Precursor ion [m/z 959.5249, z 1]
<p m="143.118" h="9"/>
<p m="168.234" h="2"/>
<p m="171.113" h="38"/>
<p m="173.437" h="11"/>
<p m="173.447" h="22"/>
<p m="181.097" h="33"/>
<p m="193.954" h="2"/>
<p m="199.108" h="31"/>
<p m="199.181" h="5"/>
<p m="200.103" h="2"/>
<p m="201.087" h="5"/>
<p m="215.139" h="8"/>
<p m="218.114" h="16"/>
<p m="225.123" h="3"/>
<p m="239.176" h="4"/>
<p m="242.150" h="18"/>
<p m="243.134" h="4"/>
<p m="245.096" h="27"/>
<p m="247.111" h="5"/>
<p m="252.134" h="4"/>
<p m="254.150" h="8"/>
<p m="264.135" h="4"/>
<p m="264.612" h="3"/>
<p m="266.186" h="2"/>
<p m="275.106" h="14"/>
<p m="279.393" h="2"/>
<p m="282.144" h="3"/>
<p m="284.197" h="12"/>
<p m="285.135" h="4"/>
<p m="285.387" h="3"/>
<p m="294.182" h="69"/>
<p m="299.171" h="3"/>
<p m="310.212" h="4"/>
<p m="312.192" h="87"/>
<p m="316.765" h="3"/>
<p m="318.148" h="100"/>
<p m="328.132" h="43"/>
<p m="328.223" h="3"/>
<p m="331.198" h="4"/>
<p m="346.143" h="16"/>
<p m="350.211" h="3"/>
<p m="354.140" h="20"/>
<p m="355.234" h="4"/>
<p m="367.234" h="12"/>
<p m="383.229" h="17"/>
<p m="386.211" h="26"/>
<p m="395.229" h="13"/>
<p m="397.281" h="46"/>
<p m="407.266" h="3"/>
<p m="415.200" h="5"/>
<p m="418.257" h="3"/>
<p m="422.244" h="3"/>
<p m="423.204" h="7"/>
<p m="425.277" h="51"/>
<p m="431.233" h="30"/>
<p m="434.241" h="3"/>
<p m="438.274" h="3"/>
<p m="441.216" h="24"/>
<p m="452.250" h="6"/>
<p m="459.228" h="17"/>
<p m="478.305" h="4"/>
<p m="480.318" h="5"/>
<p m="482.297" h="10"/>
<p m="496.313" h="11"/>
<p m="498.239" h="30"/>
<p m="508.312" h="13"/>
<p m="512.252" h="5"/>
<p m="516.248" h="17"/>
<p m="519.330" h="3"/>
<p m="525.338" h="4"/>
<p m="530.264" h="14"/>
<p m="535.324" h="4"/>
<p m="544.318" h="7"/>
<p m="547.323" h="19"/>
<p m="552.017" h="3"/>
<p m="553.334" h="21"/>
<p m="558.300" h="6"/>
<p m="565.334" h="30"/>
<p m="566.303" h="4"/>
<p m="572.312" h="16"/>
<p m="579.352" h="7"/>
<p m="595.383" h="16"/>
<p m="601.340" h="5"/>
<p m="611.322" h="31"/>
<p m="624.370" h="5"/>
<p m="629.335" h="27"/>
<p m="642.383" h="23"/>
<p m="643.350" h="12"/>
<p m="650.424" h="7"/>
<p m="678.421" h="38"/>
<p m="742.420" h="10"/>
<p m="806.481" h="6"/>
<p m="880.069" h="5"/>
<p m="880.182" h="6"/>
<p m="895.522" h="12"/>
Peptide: AVM[Oxidation]PTLIQA (prob. 99%)
Mods: oxidation on M3
Calculated monoisotopic mass: 958.5158 Da
Precursor mass error: +1.9 ppm
Bond coverage: 6 of 8
Taxon: Homo sapiens
Observed mass: 958.518 Da
Order not shown by the fragments: A1-V2, Q8-A9
Matched peaks: 218.114 y2, 331.198 y3, 642.383 y6, 171.113 b2, 318.148 b3, 415.200 b4, 516.248 b5, 629.335 b6, 742.420 b7, 200.103 y2-H2O, 624.370 y6-H2O, 254.150 b3-CH4SO, 452.250 b5-CH4SO, 498.239 b5-H2O, 565.334 b6-CH4SO, 611.322 b6-H2O, 678.421 b7-CH4SO, 806.481 b8-CH4SO, 143.118 a2, 601.340 a6, 895.522 parent-CH4SO, 294.182 int. PTL-H2O, 310.212 int. TLI-H2O, 312.192 int. PTL, 328.132 int. M[Oxidation]PT-H2O, 328.223 int. TLI, 346.143 int. M[Oxidation]PT, 355.234 int. LIQ, 425.277 int. PTLI, 459.228 int. M[Oxidation]PTL, 553.334 int. PTLIQ

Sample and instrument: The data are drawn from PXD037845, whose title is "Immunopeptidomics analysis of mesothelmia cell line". Organism(s): Homo sapiens. No digest: the peptides were measured without adding a protease. Instrument = Orbitrap Fusion.